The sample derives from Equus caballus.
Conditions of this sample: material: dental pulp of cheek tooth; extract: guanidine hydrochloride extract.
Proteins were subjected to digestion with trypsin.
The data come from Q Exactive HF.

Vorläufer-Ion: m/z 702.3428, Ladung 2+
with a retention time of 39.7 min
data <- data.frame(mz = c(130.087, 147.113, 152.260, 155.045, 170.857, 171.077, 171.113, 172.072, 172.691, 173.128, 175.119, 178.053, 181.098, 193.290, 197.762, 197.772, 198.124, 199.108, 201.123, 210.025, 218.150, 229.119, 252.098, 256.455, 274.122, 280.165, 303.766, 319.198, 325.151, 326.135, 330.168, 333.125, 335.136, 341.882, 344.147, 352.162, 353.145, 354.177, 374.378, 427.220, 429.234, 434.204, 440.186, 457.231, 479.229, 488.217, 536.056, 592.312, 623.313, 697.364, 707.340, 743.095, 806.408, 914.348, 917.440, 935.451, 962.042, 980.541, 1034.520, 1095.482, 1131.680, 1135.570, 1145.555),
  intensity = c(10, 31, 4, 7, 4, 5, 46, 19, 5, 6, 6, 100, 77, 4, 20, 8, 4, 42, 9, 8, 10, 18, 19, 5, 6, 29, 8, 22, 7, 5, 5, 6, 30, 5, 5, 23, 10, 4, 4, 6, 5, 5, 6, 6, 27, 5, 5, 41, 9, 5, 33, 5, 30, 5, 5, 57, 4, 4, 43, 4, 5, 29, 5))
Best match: GNPTVEVDLC[Carbamidomethyl]TAK [0.90]
Molecular formula: C58H98N16O22S; Intensity explained: 67%; From protein: phosphopyruvate hydratase (ENO2, A0A9L0RBK2); Protein positions: 16-28; Residues the ladder does not order: G1-N2
Annotation: y1 at 147.113, y2 at 218.150, y3 at 319.198, y4 at 479.229, y5 at 592.312, y6 at 707.340, y6++ at 354.177, y7 at 806.408, y8 at 935.451, y9 at 1034.520, y10 at 1135.570, b2 at 172.072, y1-NH3 at 130.087, y2-NH3 at 201.123, y8-H2O at 917.440, b2-NH3 at 155.045, b3-NH3 at 252.098, b4-H2O at 352.162, b4-NH3 at 353.145, int(PT-CO) at 171.113, int(PT-H2O) at 181.098, int(PT) at 199.108, int(VE) at 229.119, int(LC[Carbamidomethyl]) at 274.122, int(EVD-H2O) at 326.135, int(TVE) at 330.168, int(C[Carbamidomethyl]TA) at 333.125, int(EVD) at 344.147, int(PTVE) at 427.220, int(TVEV) at 429.234, int(EVDL) at 457.231, int(VDLC[Carbamidomethyl]) at 488.217